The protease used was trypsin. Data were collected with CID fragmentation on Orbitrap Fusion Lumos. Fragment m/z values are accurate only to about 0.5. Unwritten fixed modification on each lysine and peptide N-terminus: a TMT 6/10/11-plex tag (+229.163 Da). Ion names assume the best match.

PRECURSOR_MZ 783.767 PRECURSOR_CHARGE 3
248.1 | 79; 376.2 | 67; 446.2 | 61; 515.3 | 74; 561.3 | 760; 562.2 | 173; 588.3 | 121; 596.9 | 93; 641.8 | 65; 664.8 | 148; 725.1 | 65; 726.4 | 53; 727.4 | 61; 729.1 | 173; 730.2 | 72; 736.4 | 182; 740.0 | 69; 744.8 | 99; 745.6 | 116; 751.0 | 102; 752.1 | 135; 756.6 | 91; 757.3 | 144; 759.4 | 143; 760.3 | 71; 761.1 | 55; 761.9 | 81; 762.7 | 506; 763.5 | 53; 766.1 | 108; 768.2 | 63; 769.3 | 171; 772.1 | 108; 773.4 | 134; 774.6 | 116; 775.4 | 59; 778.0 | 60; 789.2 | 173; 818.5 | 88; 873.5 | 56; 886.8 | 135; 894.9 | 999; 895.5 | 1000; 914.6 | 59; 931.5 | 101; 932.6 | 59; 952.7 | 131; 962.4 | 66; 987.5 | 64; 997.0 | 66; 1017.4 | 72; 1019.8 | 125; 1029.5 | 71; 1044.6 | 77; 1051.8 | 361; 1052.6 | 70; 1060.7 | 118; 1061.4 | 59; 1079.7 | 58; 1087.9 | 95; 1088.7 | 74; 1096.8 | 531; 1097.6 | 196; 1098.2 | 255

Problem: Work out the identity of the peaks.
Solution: 376.2: y1+ | 818.5: y5+ | 931.5: y6+ | 1044.6: y7+ | 725.1: y10++ | 789.2: y11++ | 894.9: y13++ | 952.7: y14++ | 1017.4: y15++ | 446.2: b2+ | 561.3: b3+ | 773.4: b5+ | 1029.5: b7+ | 596.9: b8++ | 987.5: b15++ | 914.6: y6-NH3+ | 778.0: parent-H2O+++ | 562.2: b3+ 13C | 932.6: y6+ 13C

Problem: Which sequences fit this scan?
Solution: SEDPDQQYLILNTARK
Estimated confidence: almost certain

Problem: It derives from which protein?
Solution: Vacuolar protein sorting-associated protein 35 (VPS35, Q96QK1), residues 500 to 515.

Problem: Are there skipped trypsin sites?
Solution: 1: after R15.

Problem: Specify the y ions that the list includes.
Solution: y1, y5, y6, y7, y10, y11, y13, y14 and y15.